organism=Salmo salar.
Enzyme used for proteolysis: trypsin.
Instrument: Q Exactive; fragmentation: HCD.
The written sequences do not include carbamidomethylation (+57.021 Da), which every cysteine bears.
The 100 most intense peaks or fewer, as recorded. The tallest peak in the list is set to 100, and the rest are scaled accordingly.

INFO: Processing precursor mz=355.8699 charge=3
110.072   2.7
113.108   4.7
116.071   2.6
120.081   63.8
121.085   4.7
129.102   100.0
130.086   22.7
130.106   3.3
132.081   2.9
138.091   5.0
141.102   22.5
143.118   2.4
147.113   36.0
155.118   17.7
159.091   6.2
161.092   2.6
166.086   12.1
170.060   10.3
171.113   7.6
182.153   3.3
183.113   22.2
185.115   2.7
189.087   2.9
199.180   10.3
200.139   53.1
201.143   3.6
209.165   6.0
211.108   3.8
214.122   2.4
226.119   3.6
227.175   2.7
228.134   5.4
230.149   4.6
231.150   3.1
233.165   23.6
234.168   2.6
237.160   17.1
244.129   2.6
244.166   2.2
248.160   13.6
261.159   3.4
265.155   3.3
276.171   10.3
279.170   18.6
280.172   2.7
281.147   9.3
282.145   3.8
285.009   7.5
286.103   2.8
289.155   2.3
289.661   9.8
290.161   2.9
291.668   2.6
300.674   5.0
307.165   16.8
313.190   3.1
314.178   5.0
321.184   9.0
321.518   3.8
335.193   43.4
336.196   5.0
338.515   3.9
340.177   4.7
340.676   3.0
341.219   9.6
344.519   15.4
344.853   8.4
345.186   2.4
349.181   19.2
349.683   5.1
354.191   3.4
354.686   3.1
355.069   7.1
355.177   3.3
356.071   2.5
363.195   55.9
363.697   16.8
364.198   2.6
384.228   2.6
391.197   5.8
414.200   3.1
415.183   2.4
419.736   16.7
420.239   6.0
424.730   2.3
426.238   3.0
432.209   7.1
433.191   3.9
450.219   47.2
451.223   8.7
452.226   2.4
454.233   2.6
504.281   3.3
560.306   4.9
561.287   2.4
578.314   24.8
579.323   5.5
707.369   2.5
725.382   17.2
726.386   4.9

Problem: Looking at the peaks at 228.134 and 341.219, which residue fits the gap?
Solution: Observed difference: 113.085. Matching residue: leucine or isoleucine (L/I). Residue mass: 113.084.

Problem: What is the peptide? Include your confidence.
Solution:
* NLLFKDSTK [firm]

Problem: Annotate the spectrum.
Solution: 129.10 -> y1-H2O, 120.08 -> imm F, 363.20 -> y6^2, 200.14 -> a2, 450.22 -> y4, 335.19 -> y3, 147.11 -> y1, 578.31 -> y5, 233.17 -> internal LF-CO, 130.09 -> y1-NH3, 725.38 -> y6, 363.70 -> y6^2+i, 419.74 -> y7^2, 248.16 -> y2, 276.17 -> internal FK, 199.18 -> internal LL-CO, 289.66 -> y5^2, 341.22 -> b3, 281.15 -> y5-NH3^2, 451.22 -> y4+i, 432.21 -> y4-H2O, 420.24 -> y7^2+i, 391.20 -> internal FKD, 579.32 -> y5+i, 228.13 -> b2, 336.20 -> y3+i, 726.39 -> y6+i, 560.31 -> y5-H2O, 121.09 -> imm F+i, 230.15 -> y2-H2O, 433.19 -> y4-NH3, 211.11 -> b2-NH3, 201.14 -> a2+i, 354.19 -> y6-H2O^2, 261.16 -> internal LF, 504.28 -> internal LFKD, 130.11 -> y1-H2O+i, 290.16 -> y5^2+i, 189.09 -> internal ST, 227.18 -> internal LL, 161.09 -> internal ST-CO, 244.13 -> internal KD, 234.17 -> internal LF-CO+i, 116.07 -> y2-NH3^2, 364.20 -> y6^2+2i, 707.37 -> y6-H2O, 561.29 -> y5-NH3, 452.23 -> y4+2i